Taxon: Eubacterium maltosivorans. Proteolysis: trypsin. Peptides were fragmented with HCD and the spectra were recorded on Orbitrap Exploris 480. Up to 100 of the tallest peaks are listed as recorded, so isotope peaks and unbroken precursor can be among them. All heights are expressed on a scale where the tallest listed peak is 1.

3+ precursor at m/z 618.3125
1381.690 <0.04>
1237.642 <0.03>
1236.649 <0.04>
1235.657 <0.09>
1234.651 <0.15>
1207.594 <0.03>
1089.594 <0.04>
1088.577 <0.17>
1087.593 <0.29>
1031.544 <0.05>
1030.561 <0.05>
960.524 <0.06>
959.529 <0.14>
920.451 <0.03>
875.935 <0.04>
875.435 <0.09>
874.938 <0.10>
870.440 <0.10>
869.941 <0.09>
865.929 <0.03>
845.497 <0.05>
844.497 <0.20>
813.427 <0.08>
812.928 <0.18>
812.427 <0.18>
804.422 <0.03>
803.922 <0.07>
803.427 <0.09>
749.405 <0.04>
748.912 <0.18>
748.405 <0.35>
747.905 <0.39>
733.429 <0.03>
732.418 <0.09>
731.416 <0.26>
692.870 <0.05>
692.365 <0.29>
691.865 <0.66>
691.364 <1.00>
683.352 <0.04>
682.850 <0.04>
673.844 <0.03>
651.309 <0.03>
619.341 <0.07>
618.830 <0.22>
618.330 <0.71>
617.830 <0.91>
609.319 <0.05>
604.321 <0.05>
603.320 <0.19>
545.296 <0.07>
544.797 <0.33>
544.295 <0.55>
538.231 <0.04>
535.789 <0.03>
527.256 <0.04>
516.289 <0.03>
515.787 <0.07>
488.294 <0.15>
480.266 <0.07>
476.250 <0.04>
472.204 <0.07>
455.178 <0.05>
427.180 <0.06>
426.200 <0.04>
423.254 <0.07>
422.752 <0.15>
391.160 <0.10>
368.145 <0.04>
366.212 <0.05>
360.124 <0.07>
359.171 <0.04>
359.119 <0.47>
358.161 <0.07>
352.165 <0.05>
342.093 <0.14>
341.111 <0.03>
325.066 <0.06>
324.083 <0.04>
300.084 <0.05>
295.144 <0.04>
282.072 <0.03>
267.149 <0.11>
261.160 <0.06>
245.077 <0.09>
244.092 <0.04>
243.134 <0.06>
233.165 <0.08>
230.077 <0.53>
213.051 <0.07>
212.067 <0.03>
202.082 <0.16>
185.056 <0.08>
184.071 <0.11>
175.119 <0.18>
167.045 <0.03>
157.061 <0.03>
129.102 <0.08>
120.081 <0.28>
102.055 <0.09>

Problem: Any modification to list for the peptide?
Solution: Nope.

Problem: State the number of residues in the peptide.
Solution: Number of residues: 16.

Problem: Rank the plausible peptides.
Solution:
#1 NDELFFGADIKDNAKR [99%]

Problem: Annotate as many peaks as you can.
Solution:
| m/z | ion |
|---|---|
| 102.055 | Imm-E |
| 120.081 | Imm-F |
| 175.119 | y1 |
| 202.082 | a2 |
| 212.067 | b2-H2O |
| 213.051 | b2-NH3 |
| 230.077 | b2 |
| 233.165 | int. LF-CO |
| 243.134 | int. EL |
| 244.092 | int. GAD |
| 245.077 | int. DE |
| 261.160 | int. LF |
| 267.149 | int. FF-CO |
| 295.144 | int. FF |
| 341.111 | b3-H2O |
| 342.093 | b3-NH3 |
| 352.165 | int. FFG |
| 358.161 | int. DEL |
| 359.119 | b3 |
| 360.124 | b3 iso1 |
| 366.212 | y6^2 |
| 391.160 | int. FGAD |
| 422.752 | y7^2 |
| 423.254 | y7^2 iso1 |
| 455.178 | b4-NH3 |
| 472.204 | b4 |
| 480.266 | y8^2 |
| 488.294 | y4 |
| 515.787 | y9^2 |
| 516.289 | y9^2 iso1 |
| 544.295 | y10^2 |
| 544.797 | y10^2 iso1 |
| 545.296 | y10^2 iso2 |
| 603.320 | y5 |
| 604.321 | y5 iso1 |
| 609.319 | y11-NH3^2 |
| 682.850 | y12-NH3^2 |
| 683.352 | y12-NH3^2 iso1 |
| 691.364 | y12^2 |
| 691.865 | y12^2 iso1 |
| 692.365 | y12^2 iso2 |
| 692.870 | y12^2 iso3 |
| 731.416 | y6 |
| 732.418 | y6 iso1 |
| 747.905 | y13^2 |
| 748.405 | y13^2 iso1 |
| 748.912 | y13^2 iso2 |
| 803.427 | y14-H2O^2 |
| 803.922 | y14-H2O^2 iso1 |
| 804.422 | y14-H2O^2 iso2 |
| 812.427 | y14^2 |
| 812.928 | y14^2 iso1 |
| 813.427 | y14^2 iso2 |
| 844.497 | y7 |
| 845.497 | y7 iso1 |
| 869.941 | y15^2 |
| 870.440 | y15^2 iso1 |
| 959.529 | y8 |
| 1030.561 | y9 |
| 1087.593 | y10 |
| 1234.651 | y11 |
| 1235.657 | y11 iso1 |